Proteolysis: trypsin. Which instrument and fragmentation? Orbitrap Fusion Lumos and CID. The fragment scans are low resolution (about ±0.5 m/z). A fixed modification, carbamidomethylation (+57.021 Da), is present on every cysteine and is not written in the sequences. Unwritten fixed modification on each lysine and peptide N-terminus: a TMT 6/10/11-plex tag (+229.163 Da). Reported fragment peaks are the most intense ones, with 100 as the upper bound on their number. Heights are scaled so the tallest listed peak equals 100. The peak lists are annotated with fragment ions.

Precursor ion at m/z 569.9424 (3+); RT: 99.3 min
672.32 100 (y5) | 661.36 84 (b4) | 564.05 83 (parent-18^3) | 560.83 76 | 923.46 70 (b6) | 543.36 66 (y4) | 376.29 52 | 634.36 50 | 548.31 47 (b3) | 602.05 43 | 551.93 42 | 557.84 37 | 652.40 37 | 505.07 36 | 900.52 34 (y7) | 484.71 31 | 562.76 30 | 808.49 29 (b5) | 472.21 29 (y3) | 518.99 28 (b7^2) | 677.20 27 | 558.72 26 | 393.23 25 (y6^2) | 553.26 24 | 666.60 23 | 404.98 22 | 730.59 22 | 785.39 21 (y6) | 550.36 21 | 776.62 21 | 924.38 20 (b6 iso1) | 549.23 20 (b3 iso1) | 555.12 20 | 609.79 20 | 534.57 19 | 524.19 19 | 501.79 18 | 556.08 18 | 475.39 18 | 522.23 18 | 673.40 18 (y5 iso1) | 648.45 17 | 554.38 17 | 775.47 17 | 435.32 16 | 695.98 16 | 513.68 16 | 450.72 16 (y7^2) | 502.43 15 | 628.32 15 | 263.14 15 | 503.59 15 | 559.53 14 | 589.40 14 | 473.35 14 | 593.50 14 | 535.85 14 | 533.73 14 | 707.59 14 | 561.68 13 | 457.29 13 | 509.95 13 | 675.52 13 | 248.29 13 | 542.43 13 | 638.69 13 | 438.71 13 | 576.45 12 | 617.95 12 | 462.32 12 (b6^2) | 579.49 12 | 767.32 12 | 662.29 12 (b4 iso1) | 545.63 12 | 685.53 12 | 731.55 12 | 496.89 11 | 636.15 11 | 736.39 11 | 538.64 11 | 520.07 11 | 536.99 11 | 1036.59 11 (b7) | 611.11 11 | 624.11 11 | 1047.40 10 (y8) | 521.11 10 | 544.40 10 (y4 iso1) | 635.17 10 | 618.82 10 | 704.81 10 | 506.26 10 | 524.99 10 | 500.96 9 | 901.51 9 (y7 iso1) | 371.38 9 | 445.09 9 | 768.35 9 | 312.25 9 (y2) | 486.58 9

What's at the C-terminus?
R, that is, arginine.

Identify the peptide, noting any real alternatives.
ASCLFDIEACHR
Est. probability: 99%